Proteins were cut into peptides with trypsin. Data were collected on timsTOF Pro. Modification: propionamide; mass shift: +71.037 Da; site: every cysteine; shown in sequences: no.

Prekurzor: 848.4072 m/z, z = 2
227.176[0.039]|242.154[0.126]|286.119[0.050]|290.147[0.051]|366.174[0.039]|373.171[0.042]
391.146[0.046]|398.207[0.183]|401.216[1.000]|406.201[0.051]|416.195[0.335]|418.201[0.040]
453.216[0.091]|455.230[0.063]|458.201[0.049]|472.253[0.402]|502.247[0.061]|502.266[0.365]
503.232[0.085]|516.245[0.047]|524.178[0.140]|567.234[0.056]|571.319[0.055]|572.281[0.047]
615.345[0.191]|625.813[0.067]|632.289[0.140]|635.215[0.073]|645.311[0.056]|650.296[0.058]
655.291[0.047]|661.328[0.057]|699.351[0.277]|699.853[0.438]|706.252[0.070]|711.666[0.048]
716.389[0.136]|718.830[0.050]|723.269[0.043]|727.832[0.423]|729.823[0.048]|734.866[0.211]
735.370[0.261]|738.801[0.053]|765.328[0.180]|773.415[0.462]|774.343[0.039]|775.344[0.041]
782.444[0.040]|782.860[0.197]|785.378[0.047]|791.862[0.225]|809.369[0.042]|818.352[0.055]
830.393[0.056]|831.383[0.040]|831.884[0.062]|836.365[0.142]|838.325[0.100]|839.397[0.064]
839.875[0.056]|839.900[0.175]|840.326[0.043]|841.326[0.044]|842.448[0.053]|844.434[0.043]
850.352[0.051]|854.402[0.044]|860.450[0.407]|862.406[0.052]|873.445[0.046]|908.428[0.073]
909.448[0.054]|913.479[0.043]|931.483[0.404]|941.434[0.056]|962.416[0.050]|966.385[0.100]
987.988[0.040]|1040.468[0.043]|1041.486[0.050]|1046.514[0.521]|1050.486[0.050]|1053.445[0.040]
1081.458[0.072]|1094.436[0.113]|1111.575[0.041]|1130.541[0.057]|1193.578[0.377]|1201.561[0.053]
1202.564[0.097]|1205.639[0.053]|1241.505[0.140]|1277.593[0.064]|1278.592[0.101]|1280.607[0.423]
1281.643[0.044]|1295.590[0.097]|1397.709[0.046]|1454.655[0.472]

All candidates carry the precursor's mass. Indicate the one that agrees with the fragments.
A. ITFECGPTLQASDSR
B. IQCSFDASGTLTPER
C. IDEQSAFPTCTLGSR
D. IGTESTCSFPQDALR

Candidate B, IQCSFDASGTLTPER. Matched fragment ions of the b and y series: 1 for A, 21 for B, 1 for C and 3 for D.

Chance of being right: 99%
Fragment annotation: b2 242.15 | y3 401.22 | b3 416.20 | y4 502.27 | b4 503.23 | int(CSFD) 524.18 | y5 615.35 | b5-H2O 632.29 | b5 650.30 | y6 716.39 | y13-H2O^2+ 718.83 | y13^2+ 727.83 | b6 765.33 | y7 773.42 | y14-H2O^2+ 782.86 | y14^2+ 791.86 | b7-H2O 818.35 | b7 836.37 | p-H2O^2+ 839.40 | p-NH3^2+ 839.90 | y8-H2O 842.45 | y8 860.45 | y9-H2O 913.48 | y9 931.48 | b9-H2O 962.42 | y10 1046.51 | b10 1081.46 | y11 1193.58 | b12-H2O 1277.59 | b12-H2O M+1 1278.59 | y12 1280.61 | b12 1295.59 | y13 1454.66